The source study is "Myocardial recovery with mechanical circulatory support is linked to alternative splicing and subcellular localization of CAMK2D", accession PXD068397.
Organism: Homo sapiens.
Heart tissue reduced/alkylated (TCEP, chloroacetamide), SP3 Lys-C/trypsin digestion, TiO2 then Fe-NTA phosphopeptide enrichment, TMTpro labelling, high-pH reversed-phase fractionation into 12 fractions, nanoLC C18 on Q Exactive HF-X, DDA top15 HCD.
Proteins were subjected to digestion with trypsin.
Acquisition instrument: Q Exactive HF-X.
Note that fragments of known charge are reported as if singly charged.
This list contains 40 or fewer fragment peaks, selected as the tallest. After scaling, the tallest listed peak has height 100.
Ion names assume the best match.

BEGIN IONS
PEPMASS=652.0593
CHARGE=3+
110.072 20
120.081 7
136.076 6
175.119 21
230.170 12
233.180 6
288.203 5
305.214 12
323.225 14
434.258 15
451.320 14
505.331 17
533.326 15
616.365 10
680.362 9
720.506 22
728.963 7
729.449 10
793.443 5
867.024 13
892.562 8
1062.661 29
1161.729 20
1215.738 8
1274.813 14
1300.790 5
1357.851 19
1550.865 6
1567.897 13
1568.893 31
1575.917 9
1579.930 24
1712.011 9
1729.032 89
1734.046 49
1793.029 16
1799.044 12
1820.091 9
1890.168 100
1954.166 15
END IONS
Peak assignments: y_7 at 1062.661, y_3 at 720.506, y_1 at 175.119, y_8 at 1161.729, y_10-CH4SO at 1357.851, a_2 at 505.331, b_1 at 434.258, p at 1954.166, b_2 at 533.326, y_9 at 1274.813, tag ion at 305.214, b_3-CH4SO at 616.365, b_4-CH4SO at 729.449, b_3 at 680.362, y_5 at 892.562, b_4 at 793.443, y_2 at 288.203
Likeliest peptide: [TMTpro]-EVM[Oxidation]LVGIGDK[TMTpro]IR (prob. 99%)
Elemental formula: C74[13C]14H154N18[15N]4O24S; Calculated mass: 1953.1578 Da; Precursor error: -0.9 ppm; Explained intensity: 34%; Backbone bonds with an ion: 9 of 11; From protein: ATP synthase F(1) complex subunit gamma, mitochondrial (ATP5F1C, P36542)